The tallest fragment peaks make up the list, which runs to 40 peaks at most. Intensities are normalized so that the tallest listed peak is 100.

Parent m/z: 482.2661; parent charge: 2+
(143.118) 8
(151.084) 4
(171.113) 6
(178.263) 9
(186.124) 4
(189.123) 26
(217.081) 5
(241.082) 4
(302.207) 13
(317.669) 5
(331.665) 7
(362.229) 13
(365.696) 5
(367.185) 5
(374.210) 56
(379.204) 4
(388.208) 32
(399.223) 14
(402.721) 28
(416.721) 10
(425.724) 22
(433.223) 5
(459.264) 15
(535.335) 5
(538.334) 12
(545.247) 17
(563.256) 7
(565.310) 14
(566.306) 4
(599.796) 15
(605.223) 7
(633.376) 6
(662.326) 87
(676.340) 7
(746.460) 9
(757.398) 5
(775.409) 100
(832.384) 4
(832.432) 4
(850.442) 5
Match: (-17.03)-QEGKHVIGL, 99%
Mods: cyclisation to pyroglutamate on the N-terminus
Elemental formula: C43H70N12O13
Calculated mass: 962.5185 Da
Share of listed intensity explained: 58%
Cleavages seen: 6 of 8
From protein: Transgelin (TAGLN, Q01995)
Observed mass: 962.518 Da
Residues the ladder does not order: Q1-E2, G3-K4
What each peak is: y2-18 171.11, int. GK 186.12, y2 189.12, b2 241.08, y3 302.21, b6(2+) 331.67, y7(2+) 362.23, b7-18(2+) 379.20, b7(2+) 388.21, b8(2+) 416.72, y5 538.33, b5-18 545.25, b5 563.26, b6 662.33, b7-18 757.40, b7 775.41, b8 832.43

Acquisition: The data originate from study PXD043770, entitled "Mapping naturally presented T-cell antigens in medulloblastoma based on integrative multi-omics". Organism of origin: Homo sapiens. Experimental condition: material: brain tumor tissue; clinical group: medulloblastoma; extract: HLA class I immunoprecipitation (W6/32). The peptides were measured without protease digestion. For these measurements the instrument was Orbitrap Fusion Lumos and fragmentation was done by CID.